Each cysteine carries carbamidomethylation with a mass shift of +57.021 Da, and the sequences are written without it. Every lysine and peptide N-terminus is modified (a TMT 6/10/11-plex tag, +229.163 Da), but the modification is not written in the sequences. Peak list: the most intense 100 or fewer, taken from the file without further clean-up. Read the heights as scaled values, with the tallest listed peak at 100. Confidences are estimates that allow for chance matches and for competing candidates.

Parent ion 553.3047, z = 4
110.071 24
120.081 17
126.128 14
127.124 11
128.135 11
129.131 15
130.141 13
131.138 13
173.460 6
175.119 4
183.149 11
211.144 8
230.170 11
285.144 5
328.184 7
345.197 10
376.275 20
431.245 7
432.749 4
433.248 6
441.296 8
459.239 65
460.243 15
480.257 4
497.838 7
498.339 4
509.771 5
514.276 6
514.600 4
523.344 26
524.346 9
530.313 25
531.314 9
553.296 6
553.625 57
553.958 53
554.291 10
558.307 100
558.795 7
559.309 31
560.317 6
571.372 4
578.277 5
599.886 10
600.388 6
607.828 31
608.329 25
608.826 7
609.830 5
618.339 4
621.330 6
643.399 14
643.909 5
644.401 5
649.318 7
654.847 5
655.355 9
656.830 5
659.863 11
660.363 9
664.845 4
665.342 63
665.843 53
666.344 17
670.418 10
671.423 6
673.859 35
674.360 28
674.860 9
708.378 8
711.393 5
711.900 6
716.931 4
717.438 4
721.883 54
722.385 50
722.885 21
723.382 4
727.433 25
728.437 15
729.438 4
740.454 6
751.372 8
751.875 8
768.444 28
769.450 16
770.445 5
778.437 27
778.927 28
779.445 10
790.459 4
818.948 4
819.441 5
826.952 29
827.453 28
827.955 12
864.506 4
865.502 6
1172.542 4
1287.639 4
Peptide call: unidentified
Precursor neutral mass: 2209.190 Da

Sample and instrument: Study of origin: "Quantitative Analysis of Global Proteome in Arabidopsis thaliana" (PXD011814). Sampled organism(s): Arabidopsis thaliana. Recorded for this sample: material: seedling. Protease used: trypsin. Spectra were acquired by HCD fragmentation; the instrument was Q Exactive.